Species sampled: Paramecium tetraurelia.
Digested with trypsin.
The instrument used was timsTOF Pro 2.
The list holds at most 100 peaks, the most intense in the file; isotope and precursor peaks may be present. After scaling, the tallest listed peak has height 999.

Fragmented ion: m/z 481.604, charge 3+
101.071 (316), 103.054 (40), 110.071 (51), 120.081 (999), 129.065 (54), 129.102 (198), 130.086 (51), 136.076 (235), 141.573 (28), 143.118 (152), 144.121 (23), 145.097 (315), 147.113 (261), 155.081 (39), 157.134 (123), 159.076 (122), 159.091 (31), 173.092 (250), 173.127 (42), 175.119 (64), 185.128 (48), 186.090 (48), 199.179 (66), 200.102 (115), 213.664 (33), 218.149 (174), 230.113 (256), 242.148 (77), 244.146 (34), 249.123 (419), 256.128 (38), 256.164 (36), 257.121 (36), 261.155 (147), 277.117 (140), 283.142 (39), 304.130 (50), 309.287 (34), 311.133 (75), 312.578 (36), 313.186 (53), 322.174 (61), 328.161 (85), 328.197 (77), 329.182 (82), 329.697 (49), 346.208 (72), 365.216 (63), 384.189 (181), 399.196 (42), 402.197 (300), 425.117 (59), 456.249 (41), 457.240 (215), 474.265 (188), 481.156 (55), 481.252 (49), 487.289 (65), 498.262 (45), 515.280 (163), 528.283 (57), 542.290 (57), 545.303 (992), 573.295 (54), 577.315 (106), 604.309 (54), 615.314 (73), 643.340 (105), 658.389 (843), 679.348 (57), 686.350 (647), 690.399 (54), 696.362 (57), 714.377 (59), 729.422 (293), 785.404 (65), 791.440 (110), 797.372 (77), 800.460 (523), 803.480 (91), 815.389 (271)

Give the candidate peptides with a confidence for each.
  TATQIQAALAQQAK | 0.99

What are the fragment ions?
147.11	y1
218.15	y2
346.21	y3
474.27	y4
545.30	y5
658.39	y6
329.70	y6++
729.42	y7
365.22	y7++
800.46	y8
173.09	b2
402.20	b4
515.28	b5
643.34	b6
714.38	b7
129.10	y1-H2O
130.09	y1-NH3
328.20	y3-H2O
329.18	y3-NH3
457.24	y4-NH3
456.25	y9-NH3++
155.08	b2-H2O
256.13	b3-H2O
384.19	b4-H2O
696.36	b7-H2O
145.10	a2
487.29	a5
157.13	int(AL-CO)
185.13	int(AL)
200.10	int(QA)
230.11	int(TQ)
242.15	int(QI)
256.16	int(AAL)
313.19	int(IQA)
328.16	int(AQQ)
399.20	int(AQQA)
101.07	imm(Q)
Further peaks fit a co-eluting peptide: FEASYFAK [z=2] - b2 277.12, y4 528.28, y5 615.31, y6 686.35, y7 815.39